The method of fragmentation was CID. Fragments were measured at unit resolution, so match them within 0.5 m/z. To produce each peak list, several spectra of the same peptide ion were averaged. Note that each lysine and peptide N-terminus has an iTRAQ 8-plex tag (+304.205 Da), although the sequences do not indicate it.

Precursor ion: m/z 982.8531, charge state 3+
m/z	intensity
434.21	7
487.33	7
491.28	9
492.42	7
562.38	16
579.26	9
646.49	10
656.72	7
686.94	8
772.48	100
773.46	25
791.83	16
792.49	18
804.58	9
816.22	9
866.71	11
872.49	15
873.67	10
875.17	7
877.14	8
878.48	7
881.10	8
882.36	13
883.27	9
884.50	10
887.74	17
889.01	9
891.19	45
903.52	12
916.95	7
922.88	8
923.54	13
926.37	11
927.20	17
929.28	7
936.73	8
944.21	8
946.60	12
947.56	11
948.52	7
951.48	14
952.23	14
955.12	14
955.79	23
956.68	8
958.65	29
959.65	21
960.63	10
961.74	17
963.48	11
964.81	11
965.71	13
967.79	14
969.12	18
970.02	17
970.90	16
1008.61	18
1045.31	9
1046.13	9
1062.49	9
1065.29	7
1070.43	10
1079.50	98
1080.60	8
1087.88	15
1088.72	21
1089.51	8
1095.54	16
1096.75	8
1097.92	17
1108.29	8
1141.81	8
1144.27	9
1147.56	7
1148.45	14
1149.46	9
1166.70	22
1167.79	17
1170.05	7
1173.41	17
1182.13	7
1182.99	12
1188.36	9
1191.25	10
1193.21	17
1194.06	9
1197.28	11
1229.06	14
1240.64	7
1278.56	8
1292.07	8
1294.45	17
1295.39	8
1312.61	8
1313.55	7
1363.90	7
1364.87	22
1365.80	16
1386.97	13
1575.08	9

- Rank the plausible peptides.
  EVLSAGFSAPTPIQAQSWPIAMQGR [secure]

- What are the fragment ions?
  - 491.28: y4
- 562.38: y5
- 772.48: y7
- 958.65: y8
- 686.94: y12++
- 891.19: y16++
- 434.21: b1
- 646.49: b3
- 804.58: b5
- 1008.61: b7
- 1166.70: b9
- 1364.87: b11
- 887.74: b15++
- 951.48: b16++
- 1193.21: b20++
- 1294.45: b22++
- 1386.97: b24++
- 878.48: b15-H2O++
- 1079.50: b18-H2O++
- 773.46: y7 isotope
- 959.65: y8 isotope
- 1167.79: b9 isotope
- 1365.80: b11 isotope